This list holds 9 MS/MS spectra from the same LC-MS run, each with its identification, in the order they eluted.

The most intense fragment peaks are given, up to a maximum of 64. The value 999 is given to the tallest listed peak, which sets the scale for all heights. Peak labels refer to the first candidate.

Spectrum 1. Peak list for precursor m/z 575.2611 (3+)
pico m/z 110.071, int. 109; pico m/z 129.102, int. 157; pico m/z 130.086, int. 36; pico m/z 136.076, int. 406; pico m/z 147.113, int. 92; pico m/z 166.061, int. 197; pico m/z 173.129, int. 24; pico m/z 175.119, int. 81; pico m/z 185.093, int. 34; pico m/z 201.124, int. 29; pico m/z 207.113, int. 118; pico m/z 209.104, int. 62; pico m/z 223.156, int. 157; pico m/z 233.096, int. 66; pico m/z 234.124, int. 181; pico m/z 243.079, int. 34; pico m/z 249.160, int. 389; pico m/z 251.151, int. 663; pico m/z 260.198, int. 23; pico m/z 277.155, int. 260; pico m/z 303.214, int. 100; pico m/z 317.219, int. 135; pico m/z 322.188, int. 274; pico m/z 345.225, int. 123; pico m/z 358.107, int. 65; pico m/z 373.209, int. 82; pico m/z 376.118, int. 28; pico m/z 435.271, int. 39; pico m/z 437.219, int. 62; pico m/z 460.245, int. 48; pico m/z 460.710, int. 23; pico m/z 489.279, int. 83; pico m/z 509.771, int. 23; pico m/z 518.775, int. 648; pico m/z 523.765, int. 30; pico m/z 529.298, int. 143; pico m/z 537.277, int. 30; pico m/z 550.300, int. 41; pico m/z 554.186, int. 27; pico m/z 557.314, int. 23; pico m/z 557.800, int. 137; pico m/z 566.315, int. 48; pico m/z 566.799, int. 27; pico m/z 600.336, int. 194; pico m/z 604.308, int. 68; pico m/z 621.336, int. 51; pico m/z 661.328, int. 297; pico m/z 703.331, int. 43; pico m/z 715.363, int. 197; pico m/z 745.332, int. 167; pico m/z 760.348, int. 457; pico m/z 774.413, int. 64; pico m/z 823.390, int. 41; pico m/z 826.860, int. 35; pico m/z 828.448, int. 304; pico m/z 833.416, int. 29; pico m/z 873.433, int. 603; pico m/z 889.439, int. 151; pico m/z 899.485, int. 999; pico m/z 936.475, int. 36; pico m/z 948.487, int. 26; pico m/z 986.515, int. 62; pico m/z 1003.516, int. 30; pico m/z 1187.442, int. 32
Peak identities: 175.119 is y1, 303.214 is y2, 823.390 is y6, 936.475 is y7, 537.277 is y8 2+, 745.332 is y12 2+, 826.860 is y13 2+, 207.113 is a2, 110.071 is immonium H, 136.076 is immonium Y
Possible peptides:
#1 AYGDDEHLEEFDKR (prob. 0.90)
Calculated monoisotopic mass: 1722.7485 Da
Matched intensity: 12%
Bond coverage: 7 of 13
Source protein: PhoH-like protein (Celly_3197, F0REJ9)
Measured neutral mass: 1722.761 Da
Likely interfering peptide: EMDLGDGSAVR, 2+, precursor 575.27. Ions: 345.225 is y3, 376.118 is b3, 489.279 is y5, 604.308 is y6, 661.328 is y7, 774.413 is y8, 889.439 is y9

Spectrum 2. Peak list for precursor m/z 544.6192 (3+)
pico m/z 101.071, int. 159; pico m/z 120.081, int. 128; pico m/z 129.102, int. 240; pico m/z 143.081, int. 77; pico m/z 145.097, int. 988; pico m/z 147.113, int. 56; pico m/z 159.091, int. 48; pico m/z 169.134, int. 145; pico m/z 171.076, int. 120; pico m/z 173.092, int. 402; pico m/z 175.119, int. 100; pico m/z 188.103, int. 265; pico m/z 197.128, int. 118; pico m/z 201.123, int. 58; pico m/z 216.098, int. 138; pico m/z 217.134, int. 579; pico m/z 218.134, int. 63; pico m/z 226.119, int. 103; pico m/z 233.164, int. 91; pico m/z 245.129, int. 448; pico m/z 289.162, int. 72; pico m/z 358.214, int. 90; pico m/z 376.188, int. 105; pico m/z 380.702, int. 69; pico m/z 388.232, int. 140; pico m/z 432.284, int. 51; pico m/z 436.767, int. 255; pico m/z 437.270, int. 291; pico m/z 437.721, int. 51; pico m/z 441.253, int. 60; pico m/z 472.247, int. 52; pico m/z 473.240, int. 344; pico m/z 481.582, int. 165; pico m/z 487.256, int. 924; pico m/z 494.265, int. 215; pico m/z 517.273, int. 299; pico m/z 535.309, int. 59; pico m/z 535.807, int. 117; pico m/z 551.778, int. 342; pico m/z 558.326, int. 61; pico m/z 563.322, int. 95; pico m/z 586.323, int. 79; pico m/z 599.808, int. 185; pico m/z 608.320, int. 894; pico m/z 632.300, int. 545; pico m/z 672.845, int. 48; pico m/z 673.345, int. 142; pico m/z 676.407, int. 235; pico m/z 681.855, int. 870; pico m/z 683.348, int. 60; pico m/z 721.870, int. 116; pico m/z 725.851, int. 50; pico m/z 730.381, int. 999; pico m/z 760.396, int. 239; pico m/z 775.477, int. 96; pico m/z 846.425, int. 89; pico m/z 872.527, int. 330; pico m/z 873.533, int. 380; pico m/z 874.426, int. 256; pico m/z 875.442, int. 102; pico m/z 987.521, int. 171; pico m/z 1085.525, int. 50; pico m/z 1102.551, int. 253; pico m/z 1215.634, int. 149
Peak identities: 175.119 is y1, 289.162 is y2, 388.232 is y3, 517.273 is y4, 632.300 is y5, 760.396 is y6, 380.702 is y6 2+, 437.721 is y7 2+, 987.521 is y8, 494.265 is y8 2+, 1102.551 is y9, 551.778 is y9 2+, 1215.634 is y10, 608.320 is y10 2+, 681.855 is y11 2+, 730.381 is y12 2+, 487.256 is y12 3+, 173.092 is b2, 1085.525 is y9-NH3, 599.808 is y10-NH3 2+, 672.845 is y11-H2O 2+, 673.345 is y11-NH3 2+, 721.870 is y12-NH3 2+, 145.097 is a2, 217.134 is PF-CO internal, 245.129 is PF internal, 358.214 is PFL internal, 376.188 is FLD internal, 473.240 is PFLD internal, 586.323 is PFLDL internal, 120.081 is immonium F
Possible peptides:
#1 TAPFLDLNKDEVNR (prob. 0.99)
Calculated monoisotopic mass: 1630.8315 Da
Matched intensity: 69%
Bond coverage: 12 of 13
Source protein: Peptidoglycan glycosyltransferase (Celly_1413, F0RHX6)
Measured neutral mass: 1630.836 Da
Likely interfering peptide: NTPVIMLTAK, 2+, precursor 544.31. Ions: 147.113 is y1, 216.098 is b2, 432.284 is y4, 563.322 is y5, 676.407 is y6, 775.477 is y7, 872.527 is y8

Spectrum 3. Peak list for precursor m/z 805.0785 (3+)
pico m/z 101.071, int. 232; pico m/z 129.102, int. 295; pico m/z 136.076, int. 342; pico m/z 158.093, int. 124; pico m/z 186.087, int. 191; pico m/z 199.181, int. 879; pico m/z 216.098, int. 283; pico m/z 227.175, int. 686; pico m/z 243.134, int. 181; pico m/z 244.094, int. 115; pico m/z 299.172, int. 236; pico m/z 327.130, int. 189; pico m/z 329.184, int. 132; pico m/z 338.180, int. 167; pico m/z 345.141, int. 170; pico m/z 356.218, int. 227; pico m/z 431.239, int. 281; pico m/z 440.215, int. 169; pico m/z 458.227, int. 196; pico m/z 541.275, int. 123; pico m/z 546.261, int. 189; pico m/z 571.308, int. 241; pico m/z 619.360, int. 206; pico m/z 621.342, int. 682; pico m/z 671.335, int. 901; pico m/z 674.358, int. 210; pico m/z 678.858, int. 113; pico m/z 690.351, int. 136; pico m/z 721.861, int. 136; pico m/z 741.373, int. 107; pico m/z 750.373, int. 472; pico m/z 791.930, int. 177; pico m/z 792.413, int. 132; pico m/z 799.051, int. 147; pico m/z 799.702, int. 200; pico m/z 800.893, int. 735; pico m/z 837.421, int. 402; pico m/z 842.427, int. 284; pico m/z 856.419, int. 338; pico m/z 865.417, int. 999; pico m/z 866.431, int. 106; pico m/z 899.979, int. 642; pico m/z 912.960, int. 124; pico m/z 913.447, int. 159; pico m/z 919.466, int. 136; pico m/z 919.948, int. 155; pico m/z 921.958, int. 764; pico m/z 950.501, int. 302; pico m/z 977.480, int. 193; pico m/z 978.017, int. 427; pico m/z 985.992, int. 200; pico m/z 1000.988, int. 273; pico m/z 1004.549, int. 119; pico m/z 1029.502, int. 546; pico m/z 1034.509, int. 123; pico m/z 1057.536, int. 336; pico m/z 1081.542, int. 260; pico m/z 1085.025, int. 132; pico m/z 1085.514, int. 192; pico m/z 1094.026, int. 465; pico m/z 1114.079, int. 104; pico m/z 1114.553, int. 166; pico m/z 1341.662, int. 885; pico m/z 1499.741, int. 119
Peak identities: 431.239 is y4, 546.261 is y5, 674.358 is y6, 837.421 is y7, 950.501 is y8, 1081.542 is y9, 541.275 is y9 2+, 1341.662 is y11, 671.335 is y11 2+, 721.861 is y12 2+, 1499.741 is y13, 750.373 is y13 2+, 800.893 is y14 2+, 865.417 is y15 2+, 921.958 is y16 2+, 985.992 is y17 2+, 1029.502 is y18 2+, 1094.026 is y19 2+, 227.175 is b2, 356.218 is b3, 571.308 is b5, 158.093 is y1-NH3, 741.373 is y13-H2O 2+, 856.419 is y15-H2O 2+, 912.960 is y16-H2O 2+, 913.447 is y16-NH3 2+, 977.480 is y17-NH3 2+, 1085.025 is y19-H2O 2+, 1085.514 is y19-NH3 2+, 199.181 is a2, 186.087 is AN internal, 216.098 is SQ internal, 243.134 is LE internal, 327.130 is ESQ-H2O internal, 329.184 is SQI internal, 345.141 is ESQ internal, 458.227 is LESQ internal, 101.071 is immonium Q, 136.076 is immonium Y
Possible peptides:
#1 ILESQIETGTPYMLYKDAANR (prob. 0.99)
Calculated monoisotopic mass: 2412.1995 Da
Matched intensity: 70%
Bond coverage: 15 of 20
Source protein: Ribonucleoside-diphosphate reductase (Celly_1670, F0RAT8)
Measured neutral mass: 2412.214 Da

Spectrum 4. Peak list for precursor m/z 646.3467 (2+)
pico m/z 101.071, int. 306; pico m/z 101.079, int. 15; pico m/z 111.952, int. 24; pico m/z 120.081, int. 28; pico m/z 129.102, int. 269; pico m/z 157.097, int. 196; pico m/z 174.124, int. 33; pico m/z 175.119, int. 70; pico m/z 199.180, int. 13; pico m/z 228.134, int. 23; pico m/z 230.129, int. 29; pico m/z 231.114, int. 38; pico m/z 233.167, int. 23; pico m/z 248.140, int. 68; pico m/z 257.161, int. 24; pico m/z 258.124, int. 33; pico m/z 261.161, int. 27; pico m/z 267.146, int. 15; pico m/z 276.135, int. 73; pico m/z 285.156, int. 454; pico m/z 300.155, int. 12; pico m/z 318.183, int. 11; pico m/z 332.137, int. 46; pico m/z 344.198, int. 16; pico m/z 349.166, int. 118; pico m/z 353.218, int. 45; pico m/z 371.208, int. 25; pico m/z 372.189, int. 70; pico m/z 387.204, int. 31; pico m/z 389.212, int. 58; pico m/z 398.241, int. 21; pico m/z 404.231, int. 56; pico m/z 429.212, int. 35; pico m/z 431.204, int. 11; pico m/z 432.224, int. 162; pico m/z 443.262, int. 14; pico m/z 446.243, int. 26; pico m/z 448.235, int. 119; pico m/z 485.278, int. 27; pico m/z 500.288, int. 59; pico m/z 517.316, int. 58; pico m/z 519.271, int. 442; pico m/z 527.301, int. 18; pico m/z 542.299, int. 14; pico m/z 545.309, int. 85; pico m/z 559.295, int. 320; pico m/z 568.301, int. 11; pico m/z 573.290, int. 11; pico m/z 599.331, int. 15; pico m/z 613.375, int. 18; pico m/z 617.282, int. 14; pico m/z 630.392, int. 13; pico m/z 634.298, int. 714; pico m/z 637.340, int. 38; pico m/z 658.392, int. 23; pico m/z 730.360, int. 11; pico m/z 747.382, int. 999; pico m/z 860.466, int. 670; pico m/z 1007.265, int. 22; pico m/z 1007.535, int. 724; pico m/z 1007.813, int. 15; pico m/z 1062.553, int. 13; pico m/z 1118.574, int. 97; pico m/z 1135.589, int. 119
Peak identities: 175.119 is y1, 349.166 is y2, 448.235 is y3, 519.271 is y4, 634.298 is y5, 747.382 is y6, 860.466 is y7, 1007.535 is y8, 1135.589 is y9, 568.301 is y9 2+, 157.097 is b2, 285.156 is b3, 432.224 is b4, 545.309 is b5, 658.392 is b6, 332.137 is y2-NH3, 431.204 is y3-NH3, 730.360 is y6-NH3, 1118.574 is y9-NH3, 559.295 is y9-H2O 2+, 267.146 is b3-H2O, 527.301 is b5-H2O, 129.102 is a2, 257.161 is a3, 404.231 is a4, 517.316 is a5, 637.340 is prec-H2O 2+, 228.134 is VQ internal, 233.167 is FL-CO internal, 248.140 is QF-CO internal, 261.161 is FL internal, 276.135 is QF internal, 300.155 is LDA internal, 101.071 is immonium Q, 120.081 is immonium F
Possible peptides:
#1 GVQFLLDAVC[+71.0371]R (prob. 0.90)
Source protein: Elongation factor G (fusA, F0REZ0)
Measured neutral mass: 1290.679 Da

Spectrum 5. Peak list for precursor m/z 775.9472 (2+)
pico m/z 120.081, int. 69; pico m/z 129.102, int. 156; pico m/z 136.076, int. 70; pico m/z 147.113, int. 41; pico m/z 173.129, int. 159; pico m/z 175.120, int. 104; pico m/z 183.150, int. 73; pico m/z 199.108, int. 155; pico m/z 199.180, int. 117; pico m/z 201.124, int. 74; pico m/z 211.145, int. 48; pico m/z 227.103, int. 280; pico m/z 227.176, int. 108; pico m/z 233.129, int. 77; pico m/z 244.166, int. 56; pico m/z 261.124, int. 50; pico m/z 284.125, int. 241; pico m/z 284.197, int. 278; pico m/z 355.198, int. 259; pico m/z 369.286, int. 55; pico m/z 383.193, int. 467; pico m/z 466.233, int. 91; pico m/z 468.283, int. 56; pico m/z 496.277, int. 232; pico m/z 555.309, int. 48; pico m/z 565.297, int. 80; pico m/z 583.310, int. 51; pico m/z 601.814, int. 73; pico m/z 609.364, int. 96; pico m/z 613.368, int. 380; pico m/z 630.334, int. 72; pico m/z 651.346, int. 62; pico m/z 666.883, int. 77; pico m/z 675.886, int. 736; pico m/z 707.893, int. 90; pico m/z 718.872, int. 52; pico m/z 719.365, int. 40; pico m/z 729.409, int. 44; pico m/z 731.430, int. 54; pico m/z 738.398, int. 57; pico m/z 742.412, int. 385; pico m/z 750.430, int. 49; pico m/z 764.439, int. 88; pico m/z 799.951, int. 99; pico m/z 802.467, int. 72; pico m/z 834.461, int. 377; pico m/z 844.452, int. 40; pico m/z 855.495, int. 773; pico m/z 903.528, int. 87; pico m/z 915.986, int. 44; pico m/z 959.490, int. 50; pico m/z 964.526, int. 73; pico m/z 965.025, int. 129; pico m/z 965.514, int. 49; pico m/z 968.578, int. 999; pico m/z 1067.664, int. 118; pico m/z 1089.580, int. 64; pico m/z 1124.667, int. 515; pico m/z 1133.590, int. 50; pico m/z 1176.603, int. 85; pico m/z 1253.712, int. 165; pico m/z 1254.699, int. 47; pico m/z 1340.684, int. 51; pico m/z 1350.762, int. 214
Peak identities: 175.120 is y1, 613.368 is y5, 742.412 is y6, 855.495 is y7, 968.578 is y8, 1124.667 is y10, 1253.712 is y11, 1350.762 is y12, 675.886 is y12 2+, 201.124 is b2, 583.310 is b6, 666.883 is y12-H2O 2+, 466.233 is b5-H2O, 565.297 is b6-H2O, 173.129 is a2, 183.150 is LP-CO internal, 199.108 is PE-CO internal, 199.180 is II-CO internal, 211.145 is LP internal, 227.103 is PE internal, 227.176 is II internal, 284.125 is PEG internal, 383.193 is PEGV internal, 496.277 is PEGVI internal, 609.364 is PEGVII internal
Possible peptides:
#1 SLPEGVIIEPLLDR (prob. 0.99)
Calculated monoisotopic mass: 1549.8716 Da
Matched intensity: 67%
Bond coverage: 8 of 13
Source protein: Heavy metal efflux pump, CzcA family (Celly_3218, F0REM0)
Measured neutral mass: 1549.880 Da

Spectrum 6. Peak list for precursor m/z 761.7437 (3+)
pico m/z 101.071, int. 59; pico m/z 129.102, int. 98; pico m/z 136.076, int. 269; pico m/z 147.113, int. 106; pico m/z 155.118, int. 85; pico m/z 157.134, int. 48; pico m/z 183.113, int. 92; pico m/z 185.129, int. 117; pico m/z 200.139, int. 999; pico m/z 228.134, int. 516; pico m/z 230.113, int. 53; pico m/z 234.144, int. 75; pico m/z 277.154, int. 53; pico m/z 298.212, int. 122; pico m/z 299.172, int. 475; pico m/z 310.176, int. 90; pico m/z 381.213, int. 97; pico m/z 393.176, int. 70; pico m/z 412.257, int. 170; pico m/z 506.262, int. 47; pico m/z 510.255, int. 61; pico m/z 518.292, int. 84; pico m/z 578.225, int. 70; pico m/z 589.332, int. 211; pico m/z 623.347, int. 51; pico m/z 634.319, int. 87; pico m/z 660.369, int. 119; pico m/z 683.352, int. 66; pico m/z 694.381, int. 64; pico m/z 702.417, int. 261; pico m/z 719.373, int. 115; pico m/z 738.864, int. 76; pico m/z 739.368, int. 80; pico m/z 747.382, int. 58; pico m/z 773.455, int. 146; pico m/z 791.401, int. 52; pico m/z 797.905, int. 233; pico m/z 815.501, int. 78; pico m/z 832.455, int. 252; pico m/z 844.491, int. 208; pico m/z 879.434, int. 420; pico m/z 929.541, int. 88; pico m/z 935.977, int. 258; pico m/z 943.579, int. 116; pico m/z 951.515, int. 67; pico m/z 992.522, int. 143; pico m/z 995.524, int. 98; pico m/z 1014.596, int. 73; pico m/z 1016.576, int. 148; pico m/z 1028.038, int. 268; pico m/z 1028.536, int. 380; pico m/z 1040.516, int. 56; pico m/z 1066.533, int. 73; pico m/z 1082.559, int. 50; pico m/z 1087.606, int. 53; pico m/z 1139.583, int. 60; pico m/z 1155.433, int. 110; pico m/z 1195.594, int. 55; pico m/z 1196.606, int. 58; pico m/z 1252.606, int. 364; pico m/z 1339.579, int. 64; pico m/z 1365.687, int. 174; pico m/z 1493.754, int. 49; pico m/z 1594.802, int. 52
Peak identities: 147.113 is y1, 234.144 is y2, 518.292 is y5, 589.332 is y6, 702.417 is y7, 815.501 is y8, 929.541 is y9, 1016.576 is y10, 1087.606 is y11, 719.373 is b6, 832.455 is b7, 995.524 is b8, 1082.559 is b9, 1196.606 is b10, 634.319 is b11 2+, 791.401 is b14 2+, 129.102 is y1-H2O, 298.212 is LLA internal, 101.071 is immonium Q, 136.076 is immonium Y
Possible peptides:
#1 KQLADYLYSNASNLLANAVSK (prob. 0.90)
Calculated monoisotopic mass: 2282.1907 Da
Matched intensity: 25%
Bond coverage: 13 of 20
Source protein: Uncharacterized protein (Celly_2654, F0R9X6)
Measured neutral mass: 2282.209 Da
Likely interfering peptide: NIALIYTQLGEDEKALEAYK, 3+, precursor 761.40. Ions: 228.134 is b2, 299.172 is b3, 310.176 is y2, 381.213 is y3, 412.257 is b4, 510.255 is y4, 694.381 is y6, 951.515 is y8, 1195.594 is y10, 1252.606 is y11, 1365.687 is y12, 1493.754 is y13, 1594.802 is y14

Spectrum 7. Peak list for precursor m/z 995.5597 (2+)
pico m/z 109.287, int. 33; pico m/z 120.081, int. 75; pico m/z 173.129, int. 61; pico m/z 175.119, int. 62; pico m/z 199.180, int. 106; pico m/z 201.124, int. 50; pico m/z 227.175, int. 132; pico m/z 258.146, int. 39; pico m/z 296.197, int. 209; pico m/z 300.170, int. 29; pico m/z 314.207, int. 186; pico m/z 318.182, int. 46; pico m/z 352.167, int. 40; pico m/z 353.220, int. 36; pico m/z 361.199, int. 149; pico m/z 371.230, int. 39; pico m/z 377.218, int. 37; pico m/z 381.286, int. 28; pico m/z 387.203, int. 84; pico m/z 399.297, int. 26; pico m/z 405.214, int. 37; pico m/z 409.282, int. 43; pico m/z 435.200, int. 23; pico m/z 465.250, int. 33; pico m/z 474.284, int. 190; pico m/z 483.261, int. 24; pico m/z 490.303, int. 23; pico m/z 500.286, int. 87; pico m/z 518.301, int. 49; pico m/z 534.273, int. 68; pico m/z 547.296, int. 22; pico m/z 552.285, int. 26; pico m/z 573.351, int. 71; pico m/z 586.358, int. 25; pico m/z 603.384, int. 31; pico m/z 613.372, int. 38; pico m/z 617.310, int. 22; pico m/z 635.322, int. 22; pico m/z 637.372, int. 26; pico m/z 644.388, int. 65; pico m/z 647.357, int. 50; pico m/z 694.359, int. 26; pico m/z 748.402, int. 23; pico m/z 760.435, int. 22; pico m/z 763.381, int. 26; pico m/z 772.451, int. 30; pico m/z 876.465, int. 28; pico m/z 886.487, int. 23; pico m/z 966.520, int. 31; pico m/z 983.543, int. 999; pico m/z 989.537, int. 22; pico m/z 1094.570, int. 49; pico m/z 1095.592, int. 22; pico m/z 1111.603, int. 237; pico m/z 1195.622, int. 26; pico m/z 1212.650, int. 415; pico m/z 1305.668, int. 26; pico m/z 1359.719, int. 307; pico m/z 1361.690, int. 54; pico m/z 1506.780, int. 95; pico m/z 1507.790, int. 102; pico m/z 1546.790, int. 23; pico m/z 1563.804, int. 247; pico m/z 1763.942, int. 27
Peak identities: 175.119 is y1, 361.199 is y2, 474.284 is y3, 573.351 is y4, 644.388 is y5, 772.451 is y6, 886.487 is y7, 983.543 is y8, 1111.603 is y9, 1212.650 is y10, 1359.719 is y11, 1506.780 is y12, 1563.804 is y13, 1763.942 is y15, 227.175 is b2, 314.207 is b3, 966.520 is y8-NH3, 1094.570 is y9-NH3, 1195.622 is y10-NH3, 1546.790 is y13-NH3, 296.197 is b3-H2O, 409.282 is b4-H2O, 613.372 is b6-H2O, 760.435 is b7-H2O, 989.537 is b9-H2O, 199.180 is a2, 173.129 is LS-CO internal, 201.124 is LS internal, 258.146 is SIG internal, 300.170 is IW internal, 318.182 is IGF internal, 352.167 is GFF internal, 371.230 is LSIG internal, 405.214 is SIGF internal, 465.250 is IGFF internal, 120.081 is immonium F, 1507.790 is y12 isotope
Possible peptides:
#1 LLSIGFFTQPNQAVIWR (prob. 0.90)
Calculated monoisotopic mass: 1989.0836 Da
Matched intensity: 82%
Bond coverage: 15 of 16
Source protein: Iron-sulfur cluster carrier protein (Celly_0881, F0RD26)
Measured neutral mass: 1989.105 Da

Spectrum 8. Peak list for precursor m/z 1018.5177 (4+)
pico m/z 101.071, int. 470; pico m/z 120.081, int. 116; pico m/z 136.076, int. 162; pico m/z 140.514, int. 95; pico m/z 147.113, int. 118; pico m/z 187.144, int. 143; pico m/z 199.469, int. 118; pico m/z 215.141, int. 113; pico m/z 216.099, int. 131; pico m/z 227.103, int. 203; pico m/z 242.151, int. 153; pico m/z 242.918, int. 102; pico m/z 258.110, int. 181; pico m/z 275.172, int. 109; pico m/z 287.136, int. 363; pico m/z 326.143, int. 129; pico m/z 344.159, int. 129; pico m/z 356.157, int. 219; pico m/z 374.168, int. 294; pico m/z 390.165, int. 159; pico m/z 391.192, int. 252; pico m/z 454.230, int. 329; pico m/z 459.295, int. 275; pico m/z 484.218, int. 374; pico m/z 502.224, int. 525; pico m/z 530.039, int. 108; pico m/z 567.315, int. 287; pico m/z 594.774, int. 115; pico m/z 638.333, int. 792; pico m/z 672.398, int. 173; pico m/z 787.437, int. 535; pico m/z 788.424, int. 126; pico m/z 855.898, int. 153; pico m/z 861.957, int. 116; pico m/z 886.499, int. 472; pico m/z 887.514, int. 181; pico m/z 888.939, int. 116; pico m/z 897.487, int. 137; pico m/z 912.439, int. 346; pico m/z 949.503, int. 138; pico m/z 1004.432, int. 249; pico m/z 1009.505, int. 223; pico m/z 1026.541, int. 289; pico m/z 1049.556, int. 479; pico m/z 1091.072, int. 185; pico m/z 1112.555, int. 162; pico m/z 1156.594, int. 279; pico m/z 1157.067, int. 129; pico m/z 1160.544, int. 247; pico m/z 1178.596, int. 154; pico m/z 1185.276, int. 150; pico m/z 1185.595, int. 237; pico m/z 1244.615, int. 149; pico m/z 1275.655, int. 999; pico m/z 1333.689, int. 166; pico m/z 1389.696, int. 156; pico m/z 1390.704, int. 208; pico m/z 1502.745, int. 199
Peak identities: 147.113 is y1, 275.172 is y2, 459.295 is y4, 672.398 is y6, 787.437 is y7, 886.499 is y8, 1049.556 is y9, 1178.596 is y10, 1275.655 is y11, 638.333 is y11 2+, 1389.696 is y12, 287.136 is b3, 374.168 is b4, 502.224 is b5, 1156.594 is b21 2+, 356.157 is b4-H2O, 484.218 is b5-H2O, 1112.555 is b20-NH3 2+, 1502.745 is b27-H2O 2+, 216.099 is QS internal, 227.103 is PE internal, 242.151 is IQ internal, 258.110 is QE internal, 326.143 is QSQ-H2O internal, 344.159 is QSQ internal, 390.165 is PEY internal, 454.230 is PIQD internal, 567.315 is PIQDI internal, 101.071 is immonium Q, 120.081 is immonium F, 136.076 is immonium Y, 1390.704 is y12 isotope
Possible peptides:
#1 SAQSQPIQDIFAQINDRINTALQENPEYVDNVALQK (prob. 0.90)
Calculated monoisotopic mass: 4070.0345 Da
Matched intensity: 68%
Bond coverage: 14 of 35
Source protein: Amidophosphoribosyltransferase (Celly_1248, F0RGP7)
Measured neutral mass: 4070.042 Da

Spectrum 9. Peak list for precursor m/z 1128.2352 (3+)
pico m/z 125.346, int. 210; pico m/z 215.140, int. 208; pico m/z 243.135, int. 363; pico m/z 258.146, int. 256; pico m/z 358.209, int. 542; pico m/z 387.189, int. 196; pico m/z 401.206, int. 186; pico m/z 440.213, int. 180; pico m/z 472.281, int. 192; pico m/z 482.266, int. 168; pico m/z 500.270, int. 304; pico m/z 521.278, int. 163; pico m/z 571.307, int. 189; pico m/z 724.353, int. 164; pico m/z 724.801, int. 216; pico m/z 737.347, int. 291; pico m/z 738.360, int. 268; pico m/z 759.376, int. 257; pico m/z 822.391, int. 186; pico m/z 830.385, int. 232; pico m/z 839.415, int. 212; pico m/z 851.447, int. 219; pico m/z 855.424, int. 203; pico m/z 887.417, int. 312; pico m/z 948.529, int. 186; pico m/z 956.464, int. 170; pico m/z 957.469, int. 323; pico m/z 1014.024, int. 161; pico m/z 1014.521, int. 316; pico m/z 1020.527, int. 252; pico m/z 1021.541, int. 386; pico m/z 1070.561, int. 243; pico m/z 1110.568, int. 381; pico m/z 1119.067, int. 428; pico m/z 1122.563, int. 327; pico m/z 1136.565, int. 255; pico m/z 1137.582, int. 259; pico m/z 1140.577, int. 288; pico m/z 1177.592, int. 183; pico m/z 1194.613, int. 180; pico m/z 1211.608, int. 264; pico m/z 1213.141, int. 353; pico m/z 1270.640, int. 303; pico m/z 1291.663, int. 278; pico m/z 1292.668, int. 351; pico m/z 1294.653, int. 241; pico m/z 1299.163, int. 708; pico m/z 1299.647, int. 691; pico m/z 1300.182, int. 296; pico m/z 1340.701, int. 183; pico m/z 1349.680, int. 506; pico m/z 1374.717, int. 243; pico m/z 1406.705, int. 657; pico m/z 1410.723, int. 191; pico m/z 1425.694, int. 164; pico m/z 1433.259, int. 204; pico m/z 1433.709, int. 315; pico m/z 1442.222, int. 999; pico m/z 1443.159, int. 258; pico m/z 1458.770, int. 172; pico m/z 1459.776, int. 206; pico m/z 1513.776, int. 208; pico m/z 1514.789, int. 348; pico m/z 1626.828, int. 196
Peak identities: 738.360 is y6, 839.415 is y7, 1140.577 is y10, 1211.608 is y11, 957.469 is y18 2+, 1014.024 is y19 2+, 1070.561 is y20 2+, 1177.592 is y22 2+, 1213.141 is y23 2+, 1270.640 is y24 2+, 1299.163 is y25 2+, 1349.680 is y26 2+, 1406.705 is y27 2+, 1442.222 is y28 2+, 243.135 is b2, 401.206 is b4, 500.270 is b5, 571.307 is b6, 822.391 is y7-NH3, 1119.067 is y21-H2O 2+, 1433.709 is y28-NH3 2+, 482.266 is b5-H2O, 215.140 is a2, 472.281 is a5, 1122.563 is prec-NH3 3+, 258.146 is EK internal, 387.189 is ETGV internal, 1014.521 is y19 2+ isotope
Possible peptides:
#1 IETGVANTGDAVDIIGM(+15.99)GAEKLASTITGVEMFR (prob. 0.99)
Calculated monoisotopic mass: 3381.6796 Da
Matched intensity: 50%
Bond coverage: 16 of 32
Source protein: Elongation factor Tu (tuf, F0RA37)
Measured neutral mass: 3381.684 Da

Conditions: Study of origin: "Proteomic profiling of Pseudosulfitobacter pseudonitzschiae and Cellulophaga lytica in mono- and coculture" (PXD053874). Species in the dataset: Cellulophaga lytica and Pseudosulfitobacter pseudonitzschiae. The sample: material: cells from agar colonies; medium: RMAR agar (1.2% agar). Peptides were generated by digestion with trypsin. MS instrument: Orbitrap Exploris 480 | fragmentation: HCD.